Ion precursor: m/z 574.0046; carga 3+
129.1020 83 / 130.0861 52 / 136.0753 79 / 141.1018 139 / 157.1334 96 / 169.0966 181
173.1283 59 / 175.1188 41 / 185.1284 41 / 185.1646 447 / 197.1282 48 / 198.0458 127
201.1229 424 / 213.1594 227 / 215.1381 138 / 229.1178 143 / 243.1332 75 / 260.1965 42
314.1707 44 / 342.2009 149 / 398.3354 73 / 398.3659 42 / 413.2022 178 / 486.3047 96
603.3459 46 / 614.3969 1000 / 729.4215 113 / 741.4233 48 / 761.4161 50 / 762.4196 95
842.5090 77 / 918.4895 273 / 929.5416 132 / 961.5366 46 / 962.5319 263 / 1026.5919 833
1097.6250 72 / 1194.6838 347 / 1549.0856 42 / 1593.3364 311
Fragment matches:
614.40: y5
729.42: y6 +D
842.51: y7 +L
929.54: y8 +S
1026.59: y9 +P
1097.63: y10 +A
1194.68: y11 +P
213.16: b2 +LV
342.20: b3 +E
129.10: y1-H2O
130.09: y1-NH3
185.16: a2
141.10: internal AP-CO
157.13: internal IA-CO
169.10: internal AP
173.13: internal SL-CO
185.13: internal IA
197.13: internal TI-H2O
201.12: internal SL
215.14: internal TI
229.12: internal VE
243.13: internal EI
314.17: internal EIA
413.20: internal PSLD
Match: LVEIAPAPSLDPTIRK
Probability: 0.99
Not ruled out: -
PTMs: none
Chemical formula: C78H134N20O23
Calculated monoisotopic mass: 1718.9931 Da
Error: -0.6 ppm
Matched intensity: 75%
Bond coverage: 9 of 15
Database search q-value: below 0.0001
Order not shown by the fragments: L1-V2, I4-A5, P12-K16

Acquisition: Species sampled: Schistosoma mansoni. Sample conditions: material: esophageal fragment of adult worm; time: adult, 45 days after mouse infection. Digestion was done with trypsin. What were the spectra measured on? Q Exactive HF.